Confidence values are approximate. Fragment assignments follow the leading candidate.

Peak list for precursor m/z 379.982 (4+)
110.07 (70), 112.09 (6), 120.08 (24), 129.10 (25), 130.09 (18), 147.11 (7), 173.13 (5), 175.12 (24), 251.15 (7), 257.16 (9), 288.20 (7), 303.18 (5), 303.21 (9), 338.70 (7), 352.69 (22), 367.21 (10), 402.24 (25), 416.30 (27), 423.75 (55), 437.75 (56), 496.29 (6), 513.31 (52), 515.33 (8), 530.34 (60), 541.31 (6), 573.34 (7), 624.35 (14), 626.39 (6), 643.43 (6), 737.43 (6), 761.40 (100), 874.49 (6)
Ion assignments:
ion	m/z
y1	147.11
y2	303.21
y3	416.30
y4	530.34
y5	643.43
b2	251.15
b6++	352.69
b7	761.40
b8	874.49
b8++	437.75
y1-H2O	129.10
y1-NH3	130.09
y4-NH3	513.31
y4-NH3++	257.16
y5-NH3	626.39
int. LRPE	496.29
imm. H	110.07
imm. R-NH3	112.09
Interpretation: HLRPEAGLLNLRK
Probability correct: 99%
PTMs: none; Chemical formula: C67H117N23O17; Share of listed intensity explained: 71%; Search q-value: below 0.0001; Order not shown by the fragments: H1-L2, R3-A6

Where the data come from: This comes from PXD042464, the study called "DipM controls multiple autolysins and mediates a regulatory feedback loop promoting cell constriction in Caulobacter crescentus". The sample material stems from Caulobacter vibrioides. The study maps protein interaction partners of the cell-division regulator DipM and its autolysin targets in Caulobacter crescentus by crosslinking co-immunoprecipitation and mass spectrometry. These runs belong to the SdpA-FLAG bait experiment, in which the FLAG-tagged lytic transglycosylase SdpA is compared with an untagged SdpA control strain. Experimental condition: strain: NA1000 derivative; material: cells; extract: anti-FLAG co-immunoprecipitation after formaldehyde crosslinking. Protein cleavage by trypsin. Setup: Q Exactive Plus, HCD.